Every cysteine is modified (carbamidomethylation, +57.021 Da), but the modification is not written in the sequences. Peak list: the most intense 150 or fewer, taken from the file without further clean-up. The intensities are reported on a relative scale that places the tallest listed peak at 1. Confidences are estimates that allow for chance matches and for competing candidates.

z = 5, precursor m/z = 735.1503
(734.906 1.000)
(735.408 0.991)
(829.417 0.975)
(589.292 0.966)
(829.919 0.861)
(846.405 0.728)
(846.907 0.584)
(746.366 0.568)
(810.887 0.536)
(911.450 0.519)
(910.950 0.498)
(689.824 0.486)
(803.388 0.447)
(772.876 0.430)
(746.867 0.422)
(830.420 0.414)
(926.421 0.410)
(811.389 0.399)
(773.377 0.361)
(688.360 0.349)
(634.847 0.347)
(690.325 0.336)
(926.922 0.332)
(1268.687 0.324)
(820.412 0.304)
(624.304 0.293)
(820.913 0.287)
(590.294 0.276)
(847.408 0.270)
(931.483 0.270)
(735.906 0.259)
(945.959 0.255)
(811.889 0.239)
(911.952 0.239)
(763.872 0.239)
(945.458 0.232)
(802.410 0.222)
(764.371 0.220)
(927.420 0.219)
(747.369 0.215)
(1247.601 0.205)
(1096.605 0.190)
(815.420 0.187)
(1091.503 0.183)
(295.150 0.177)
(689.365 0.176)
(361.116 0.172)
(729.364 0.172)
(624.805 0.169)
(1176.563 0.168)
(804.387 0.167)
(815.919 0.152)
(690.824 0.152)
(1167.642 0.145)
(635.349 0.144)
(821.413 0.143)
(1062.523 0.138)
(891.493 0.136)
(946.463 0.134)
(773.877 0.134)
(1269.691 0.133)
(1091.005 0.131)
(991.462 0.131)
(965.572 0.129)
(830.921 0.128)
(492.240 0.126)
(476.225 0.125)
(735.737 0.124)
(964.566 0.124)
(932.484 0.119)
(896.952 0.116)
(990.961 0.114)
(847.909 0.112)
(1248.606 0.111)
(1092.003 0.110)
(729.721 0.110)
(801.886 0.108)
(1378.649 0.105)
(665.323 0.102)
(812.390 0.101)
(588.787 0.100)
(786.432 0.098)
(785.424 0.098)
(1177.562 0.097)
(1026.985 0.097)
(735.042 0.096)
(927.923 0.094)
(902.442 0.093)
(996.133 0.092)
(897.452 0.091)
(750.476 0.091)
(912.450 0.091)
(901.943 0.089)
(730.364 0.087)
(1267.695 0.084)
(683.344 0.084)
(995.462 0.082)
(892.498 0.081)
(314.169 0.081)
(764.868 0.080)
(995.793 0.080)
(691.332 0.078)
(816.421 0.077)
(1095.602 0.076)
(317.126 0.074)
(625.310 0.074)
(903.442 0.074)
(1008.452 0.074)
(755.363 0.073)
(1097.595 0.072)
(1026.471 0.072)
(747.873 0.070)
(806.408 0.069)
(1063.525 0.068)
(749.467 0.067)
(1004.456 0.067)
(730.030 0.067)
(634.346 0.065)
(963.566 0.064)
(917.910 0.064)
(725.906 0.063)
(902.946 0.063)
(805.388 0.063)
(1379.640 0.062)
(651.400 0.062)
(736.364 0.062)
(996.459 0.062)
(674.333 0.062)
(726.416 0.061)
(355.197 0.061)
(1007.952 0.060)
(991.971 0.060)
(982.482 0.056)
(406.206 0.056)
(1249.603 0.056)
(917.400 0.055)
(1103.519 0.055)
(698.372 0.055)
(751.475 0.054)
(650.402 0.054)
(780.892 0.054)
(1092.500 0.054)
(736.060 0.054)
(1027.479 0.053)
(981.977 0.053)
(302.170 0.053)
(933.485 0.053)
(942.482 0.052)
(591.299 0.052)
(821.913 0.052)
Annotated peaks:
- 492.240: y4
- 589.292: y5
- 295.150: y5(2+)
- 688.360: y6
- 803.388: y7
- 931.483: y8
- 1062.523: y9
- 1176.563: y10
- 588.787: y10(2+)
- 1247.601: y11
- 624.304: y11(2+)
- 1378.649: y12
- 689.824: y12(2+)
- 746.366: y13(2+)
- 810.887: y14(2+)
- 846.405: y15(2+)
- 926.421: y16(2+)
- 1007.952: y17(2+)
- 476.225: b4
- 729.364: b13(2+)
- 772.876: b14(2+)
- 829.417: b15(2+)
- 910.950: b16(2+)
- 990.961: b17(2+)
- 1091.005: b19(2+)
- 995.462: b26(3+)
- 801.886: y14-18(2+)
- 763.872: b14-18(2+)
- 820.412: b15-18(2+)
- 901.943: b16-18(2+)
- 314.169: int AEL
- 317.126: int MAN
- 361.116: int CAE
- 406.206: int PPPN
- 590.294: y5 M+1
- 591.299: y5 M+2
- 624.805: y11(2+) M+1
- 625.310: y11(2+) M+2
- 689.365: y6 M+1
- 690.325: y12(2+) M+1
- 690.824: y12(2+) M+2
- 691.332: y12(2+) M+3
- 746.867: y13(2+) M+1
- 747.369: y13(2+) M+2
- 747.873: y13(2+) M+3
- 764.371: b14-18(2+) M+1
- 764.868: b14-18(2+) M+2
- 773.377: b14(2+) M+1
- 773.877: b14(2+) M+2
- 804.387: y7 M+1
- 805.388: y7 M+2
- 811.389: y14(2+) M+1
- 811.889: y14(2+) M+2
- 812.390: y14(2+) M+3
- 820.913: b15-18(2+) M+1
- 821.413: b15-18(2+) M+2
- 821.913: b15-18(2+) M+3
- 829.919: b15(2+) M+1
- 830.420: b15(2+) M+2
- 830.921: b15(2+) M+3
- 846.907: y15(2+) M+1
- 847.408: y15(2+) M+2
- 847.909: y15(2+) M+3
- 902.442: b16-18(2+) M+1
- 902.946: b16-18(2+) M+2
- 903.442: b16-18(2+) M+3
- 911.450: b16(2+) M+1
- 911.952: b16(2+) M+2
- 912.450: b16(2+) M+3
- 926.922: y16(2+) M+1
- 927.420: y16(2+) M+2
- 927.923: y16(2+) M+3
- 932.484: y8 M+1
- 933.485: y8 M+2
- 991.462: b17(2+) M+1
- 991.971: b17(2+) M+2
- 995.793: b26(3+) M+1
- 996.133: b26(3+) M+2
- 996.459: b26(3+) M+3
- 1008.452: y17(2+) M+1
- 1063.525: y9 M+1
- 1091.503: b19(2+) M+1
- 1092.003: b19(2+) M+2
- 1092.500: b19(2+) M+3
- 1177.562: y10 M+1
- 1248.606: y11 M+1
- 1249.603: y11 M+2
- 1379.640: y12 M+1
Ranking:
  FDGRPTKPPPNSYSLYCAELMANMKDVPSTER | near certain, 99%
Modifications: only the fixed ones
Molecular formula: C159H247N43O51S3
Calculated monoisotopic mass: 3670.7218 Da
Precursor mass error: -1.8 ppm
Explained intensity: 70%
Cleavages seen: 17 of 31
Neutral mass: 3670.715 Da

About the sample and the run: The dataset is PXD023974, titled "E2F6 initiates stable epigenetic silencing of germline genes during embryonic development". Species: Mus musculus. Sample details: strain: E14TG2a embryonic stem cells; material: nuclear extract; genotype: 3xHA-E2F6 expressing; treatment: anti-HA immunoprecipitation. The instrument was Q Exactive Plus.